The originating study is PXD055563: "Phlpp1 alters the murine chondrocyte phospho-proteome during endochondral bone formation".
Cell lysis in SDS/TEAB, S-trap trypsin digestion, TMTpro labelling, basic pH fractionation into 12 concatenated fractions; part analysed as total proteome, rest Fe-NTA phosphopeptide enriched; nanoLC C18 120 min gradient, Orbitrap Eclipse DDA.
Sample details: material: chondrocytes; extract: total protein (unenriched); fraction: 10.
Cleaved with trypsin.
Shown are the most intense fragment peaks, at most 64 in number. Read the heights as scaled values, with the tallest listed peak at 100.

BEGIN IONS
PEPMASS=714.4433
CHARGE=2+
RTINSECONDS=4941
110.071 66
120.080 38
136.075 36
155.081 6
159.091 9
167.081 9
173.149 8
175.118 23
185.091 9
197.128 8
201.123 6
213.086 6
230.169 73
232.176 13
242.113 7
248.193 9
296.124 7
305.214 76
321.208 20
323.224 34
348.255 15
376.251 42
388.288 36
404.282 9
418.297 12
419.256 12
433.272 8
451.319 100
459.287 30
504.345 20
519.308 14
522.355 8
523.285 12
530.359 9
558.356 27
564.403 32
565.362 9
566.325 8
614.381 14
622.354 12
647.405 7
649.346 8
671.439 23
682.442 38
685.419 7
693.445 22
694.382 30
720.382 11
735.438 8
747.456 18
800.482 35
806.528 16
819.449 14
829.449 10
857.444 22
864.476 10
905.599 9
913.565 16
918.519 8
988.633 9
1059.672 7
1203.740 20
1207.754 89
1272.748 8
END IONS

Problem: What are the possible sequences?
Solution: [+304.2071]-AM[+15.9949]VLELK[+304.2071]
Probability correct: 0.99

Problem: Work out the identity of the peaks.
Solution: 451.319 (y1) | 305.214 (cleaved tag) | 376.251 (b1) | 682.442 (precursor-CH4SO^2) | 800.482 (b5-CH4SO) | 564.403 (y2) | 459.287 (b2-CH4SO) | 558.356 (b3-CH4SO) | 671.439 (b4-CH4SO) | 693.445 (y3) | 806.528 (y4) | 913.565 (b6-CH4SO) | 348.255 (a1) | 622.354 (b3) | 523.285 (b2) | 864.476 (b5) | 905.599 (y5) | 988.633 (y6-CH4SO) | 735.438 (b4)

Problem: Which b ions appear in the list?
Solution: b1, b2, b3, b4 and b5.

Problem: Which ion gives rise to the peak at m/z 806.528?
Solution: m/z 806.528 is assigned as y4, that is, the last 4 residues (LELK), charge 1+.

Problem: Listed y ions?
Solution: y1, y2, y3, y4 and y5.